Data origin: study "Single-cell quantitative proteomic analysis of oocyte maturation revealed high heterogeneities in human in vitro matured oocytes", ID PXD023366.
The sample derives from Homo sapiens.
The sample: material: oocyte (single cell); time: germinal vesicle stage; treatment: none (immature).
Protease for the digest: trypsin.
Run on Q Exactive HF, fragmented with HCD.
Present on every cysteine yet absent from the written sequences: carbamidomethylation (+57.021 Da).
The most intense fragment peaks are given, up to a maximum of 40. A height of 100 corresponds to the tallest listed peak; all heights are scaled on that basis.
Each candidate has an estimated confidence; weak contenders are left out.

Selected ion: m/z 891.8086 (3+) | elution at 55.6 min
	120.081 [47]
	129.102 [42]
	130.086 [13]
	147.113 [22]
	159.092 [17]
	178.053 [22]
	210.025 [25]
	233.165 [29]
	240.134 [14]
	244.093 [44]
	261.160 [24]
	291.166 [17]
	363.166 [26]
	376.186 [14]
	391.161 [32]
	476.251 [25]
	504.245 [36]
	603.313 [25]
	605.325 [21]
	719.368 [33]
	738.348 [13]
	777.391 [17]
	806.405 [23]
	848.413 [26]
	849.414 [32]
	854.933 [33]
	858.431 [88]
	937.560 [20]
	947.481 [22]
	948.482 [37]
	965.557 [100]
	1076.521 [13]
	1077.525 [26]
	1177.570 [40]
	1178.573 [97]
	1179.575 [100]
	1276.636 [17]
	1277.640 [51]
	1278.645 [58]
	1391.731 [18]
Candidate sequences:
- FIPRPPSVAPPPM[Oxidation]VAEIPSAGTGPGSK, probability 0.90
Modified residues: oxidation on M13
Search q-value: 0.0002
Protein match: Y-box-binding protein 2 (YBX2, Q9Y2T7)
Position in protein: 183-209
Observed mass: 2672.404 Da
Ion assignments: imm. F 120.081, y1-H2O 129.102, y1-NH3 130.086, y1 147.113, a2 233.165, b2 261.160, y3 291.166, y7 603.313, y17++ 806.405, y18++ 854.933, y10 858.431, a9 937.560, b9 965.557
Probable co-eluting peptide: GADFLVTEVENGGSLGSK [z=2] - b3 244.093, b4 391.161, b5 504.245, y7 605.325, y8 719.368, y9 848.413, y10 947.481, y11 1076.521, y12 1177.570, y13 1276.636